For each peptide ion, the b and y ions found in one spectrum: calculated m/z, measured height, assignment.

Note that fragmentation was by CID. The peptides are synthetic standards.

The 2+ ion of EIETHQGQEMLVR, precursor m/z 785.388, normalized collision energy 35
243.13[1%] (b2)
274.19[4%] (y2)
372.18[2%] (b3)
387.27[7%] (y3)
388.21[1%] (y6++)
398.19[1%] (b7++)
416.72[1%] (y7++)
462.21[1%] (b8++)
473.22[1%] (b4)
480.75[2%] (y8++)
518.31[20%] (y4)
549.28[36%] (y9++)
592.26[22%] (b10++)
599.80[57%] (y10++)
610.28[11%] (b5)
647.35[16%] (y5)
648.80[3%] (b11++)
664.32[22%] (y11++)
698.33[1%] (b12++)
720.87[41%] (y12++)
738.34[26%] (b6)
775.41[10%] (y6)
795.36[1%] (b7)
832.43[100%] (y7)
923.42[8%] (b8)
960.49[79%] (y8)
1052.46[10%] (b9)
1097.55[34%] (y9)
1183.50[7%] (b10)
1198.60[14%] (y10)
1296.59[6%] (b11)
1327.64[6%] (y11)
1395.66[13%] (b12)
1440.73[1%] (y12)

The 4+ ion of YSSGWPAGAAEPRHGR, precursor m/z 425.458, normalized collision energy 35
175.12[2%] (y1)
185.10[2%] (y3++)
208.12[1%] (y5+++)
232.14[1%] (y2)
251.10[3%] (b2)
251.14[3%] (y6+++)
263.15[1%] (y4++)
274.82[2%] (y7+++)
298.49[1%] (y8+++)
311.68[9%] (y5++)
317.50[8%] (y9+++)
338.13[4%] (b3)
341.18[2%] (y10+++)
369.20[3%] (y3)
373.53[74%] (y11+++)
376.20[6%] (y6++)
395.16[5%] (b4)
411.72[16%] (y7++)
435.56[4%] (y12+++)
447.24[8%] (y8++)
454.57[1%] (y13+++)
475.75[100%] (y9++)
483.58[5%] (y14+++)
508.90[4%] (b15+++)
511.27[30%] (y10++)
512.59[10%] (y15+++)
525.30[3%] (y4)
559.79[16%] (y11++)
581.24[18%] (b5)
622.35[1%] (y5)
678.29[7%] (b6)
681.34[1%] (y13++)
724.86[1%] (y14++)
734.34[1%] (b14++)
749.33[2%] (b7)
751.40[1%] (y6)
768.38[1%] (y15++)
806.35[1%] (b8)
822.43[1%] (y7)
877.38[1%] (b9)
893.47[1%] (y8)
948.42[1%] (b10)

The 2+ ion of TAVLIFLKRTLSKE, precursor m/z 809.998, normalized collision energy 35
272.16[7%] (b3)
276.16[4%] (y2)
363.19[4%] (y3)
385.24[8%] (b4)
431.26[2%] (y7++)
443.79[1%] (b8++)
476.27[3%] (y4)
498.33[6%] (b5)
561.34[5%] (y9++)
572.37[3%] (b10++)
577.32[6%] (y5)
617.88[10%] (y10++)
628.91[6%] (b11++)
645.40[15%] (b6)
672.42[10%] (b12++)
674.42[14%] (y11++)
723.96[14%] (y12++)
733.42[32%] (y6)
736.47[100%] (b13++)
758.48[18%] (b7)
759.47[16%] (y13++)
861.52[30%] (y7)
886.58[4%] (b8)
974.60[36%] (y8)
1042.68[11%] (b9)
1121.67[43%] (y9)
1143.72[6%] (b10)
1234.75[15%] (y10)
1256.81[16%] (b11)
1343.84[8%] (b12)
1347.84[5%] (y11)
1446.90[1%] (y12)
1471.94[1%] (b13)

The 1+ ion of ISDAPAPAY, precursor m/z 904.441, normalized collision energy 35
253.12[1%] (y2)
316.15[1%] (b3)
350.17[55%] (y3)
387.19[5%] (b4)
421.21[4%] (y4)
484.24[8%] (b5)
518.26[100%] (y5)
555.28[58%] (b6)
589.30[15%] (y6)
652.33[4%] (b7)
704.33[5%] (y7)
723.37[55%] (b8)
791.36[2%] (y8)

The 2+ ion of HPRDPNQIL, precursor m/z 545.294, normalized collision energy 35
235.12[7%] (b2)
245.19[2%] (y2)
302.15[1%] (b5++)
359.17[1%] (b6++)
373.24[5%] (y3)
391.22[1%] (b3)
423.20[48%] (b7++)
428.24[1%] (y7++)
476.76[20%] (y8++)
479.75[100%] (b8++)
506.25[16%] (b4)
584.34[11%] (y5)
603.30[1%] (b5)
699.37[3%] (y6)
717.34[3%] (b6)
845.40[6%] (b7)
855.47[8%] (y7)
952.52[19%] (y8)
958.49[2%] (b8)

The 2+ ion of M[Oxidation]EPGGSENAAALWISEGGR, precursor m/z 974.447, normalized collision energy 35
277.09[1%] (b2)
289.16[1%] (y3)
374.14[1%] (b3)
418.20[1%] (y4)
431.16[1%] (b4)
488.18[1%] (b5)
505.24[11%] (y5)
530.28[1%] (y10++)
575.21[1%] (b6)
618.32[12%] (y6)
687.34[1%] (y13++)
704.26[1%] (b7)
730.86[1%] (y14++)
759.37[1%] (y15++)
804.40[19%] (y7)
818.30[1%] (b8)
836.41[100%] (y17++)
889.34[2%] (b9)
917.48[9%] (y8)
960.37[3%] (b10)
988.52[9%] (y9)
1031.41[3%] (b11)
1059.56[6%] (y10)
1130.60[3%] (y11)
1144.49[8%] (b12)
1244.64[3%] (y12)
1330.57[5%] (b13)
1373.68[2%] (y13)
1443.66[5%] (b14)
1460.71[1%] (y14)
1517.73[1%] (y15)
1530.69[1%] (b15)
1574.76[1%] (y16)
1659.73[1%] (b16)
1671.81[3%] (y17)
1716.75[1%] (b17)
1773.77[1%] (b18)

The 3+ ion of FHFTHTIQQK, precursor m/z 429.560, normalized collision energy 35
138.09[1%] (y2++)
143.07[1%] (b2++)
147.11[2%] (y1)
202.12[1%] (y3++)
216.61[1%] (b3++)
267.13[1%] (b4++)
275.17[2%] (y2)
285.13[64%] (b2)
309.18[5%] (y5++)
335.66[11%] (b5++)
377.71[15%] (y6++)
386.18[19%] (b6++)
403.23[7%] (y3)
432.20[1%] (b3)
442.72[2%] (b7++)
501.77[100%] (y8++)
506.75[5%] (b8++)
516.31[13%] (y4)
533.25[1%] (b4)
570.30[27%] (y9++)
570.78[27%] (b9++)
617.36[22%] (y5)
670.31[4%] (b5)
754.42[2%] (y6)
771.36[1%] (b6)
855.47[1%] (y7)
884.44[1%] (b7)
1002.54[1%] (y8)
1012.50[1%] (b8)